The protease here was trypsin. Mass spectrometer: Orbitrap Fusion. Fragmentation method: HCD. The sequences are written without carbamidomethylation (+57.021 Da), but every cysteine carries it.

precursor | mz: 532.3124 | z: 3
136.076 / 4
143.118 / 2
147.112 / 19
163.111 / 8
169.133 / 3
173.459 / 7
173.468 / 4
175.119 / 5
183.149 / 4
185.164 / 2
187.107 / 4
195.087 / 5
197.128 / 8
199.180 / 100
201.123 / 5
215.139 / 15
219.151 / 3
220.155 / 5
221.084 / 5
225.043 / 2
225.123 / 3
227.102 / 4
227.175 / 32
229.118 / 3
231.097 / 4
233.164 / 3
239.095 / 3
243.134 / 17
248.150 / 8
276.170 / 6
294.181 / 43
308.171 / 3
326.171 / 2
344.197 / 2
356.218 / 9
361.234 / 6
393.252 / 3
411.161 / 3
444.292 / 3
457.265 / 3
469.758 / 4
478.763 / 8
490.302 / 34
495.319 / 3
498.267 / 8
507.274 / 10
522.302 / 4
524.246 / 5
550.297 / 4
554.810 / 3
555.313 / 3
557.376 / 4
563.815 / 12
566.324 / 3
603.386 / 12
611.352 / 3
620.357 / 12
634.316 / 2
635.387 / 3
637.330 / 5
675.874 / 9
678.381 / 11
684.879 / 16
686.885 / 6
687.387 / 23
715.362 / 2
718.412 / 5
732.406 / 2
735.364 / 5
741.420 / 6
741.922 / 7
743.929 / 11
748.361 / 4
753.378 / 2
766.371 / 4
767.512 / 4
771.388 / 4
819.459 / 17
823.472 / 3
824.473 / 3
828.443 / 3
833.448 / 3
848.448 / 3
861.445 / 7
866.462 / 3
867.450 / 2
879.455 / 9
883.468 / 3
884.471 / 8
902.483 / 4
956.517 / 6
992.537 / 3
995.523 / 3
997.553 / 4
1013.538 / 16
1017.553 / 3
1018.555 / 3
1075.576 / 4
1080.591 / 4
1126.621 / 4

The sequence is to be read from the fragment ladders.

The precursor appears at m/z 532.3124 with charge 3+; its neutral mass is 1593.915 Da.

Reading the y ions from the C-terminus, with water plus a proton (19.018) as the start:
y1 147.112: +128.094 = K
y2 294.181: +147.069 = F
y3 393.252: +99.071 = V
y4 490.302: +97.050 = P
y5 603.386: +113.084 = L/I
y6 718.412: +115.026 = D
y7 819.459: +101.047 = T
y8 956.517: +137.058 = H
y9 1013.538: +57.021 = G
y10 1126.621: +113.083 = L/I
From the final y ion to the whole peptide (MH+): 468.30 = a gap (residues unknown)

b ladder from the N-terminus, baseline proton = 1.007:
b2 227.175: +226.168 = perhaps L/I + L/I
b3 356.218: +129.043 = E
b? 992.537: +636.319 = a gap (residues unknown)

The complement of y 1126.621 lies 113.09 from b 356.218: L/I

These singly charged ions give only part of the sequence: <gap 226.168>ELLGHTDLPVFK. L = Leu or Ile.

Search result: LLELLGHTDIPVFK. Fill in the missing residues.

The gap of 226.168 is LL, calculated 226.168.
Its calculated mass is 1593.913 Da, and the precursor gives 1593.915.

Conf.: very high, 99%
Fragment ions:
m/z 147.11: y(1)
m/z 195.09: internal-GH
m/z 197.13: y(3)(2+)
m/z 199.18: a(2)
m/z 201.12: internal-DI-CO
m/z 215.14: internal-LE-CO
m/z 225.12: internal-LE-H2O
m/z 227.18: b(2)
m/z 229.12: internal-DI
m/z 243.13: internal-LE
m/z 276.17: y(2)-H2O
m/z 294.18: y(2)
m/z 308.17: internal-LGH
m/z 326.17: internal-DIP
m/z 344.20: internal-PVF
m/z 356.22: b(3)
m/z 393.25: y(3)
m/z 411.16: internal-GHTD
m/z 469.76: y(8)-H2O(2+)
m/z 478.76: y(8)(2+)
m/z 490.30: y(4)
m/z 498.27: y(9)-H2O(2+)
m/z 507.27: y(9)(2+)
m/z 554.81: y(10)-H2O(2+)
m/z 555.31: y(10)-H2O(2+) isotope
m/z 563.82: y(10)(2+)
m/z 603.39: y(5)
m/z 611.35: y(11)-H2O(2+)
m/z 620.36: y(11)(2+)
m/z 675.87: y(12)-H2O(2+)
m/z 684.88: y(12)(2+)
m/z 718.41: y(6)
m/z 741.42: y(13)(2+)
m/z 741.92: y(13)(2+) isotope
m/z 819.46: y(7)
m/z 956.52: y(8)
m/z 992.54: b(9)
m/z 995.52: y(9)-H2O
m/z 1013.54: y(9)
m/z 1126.62: y(10)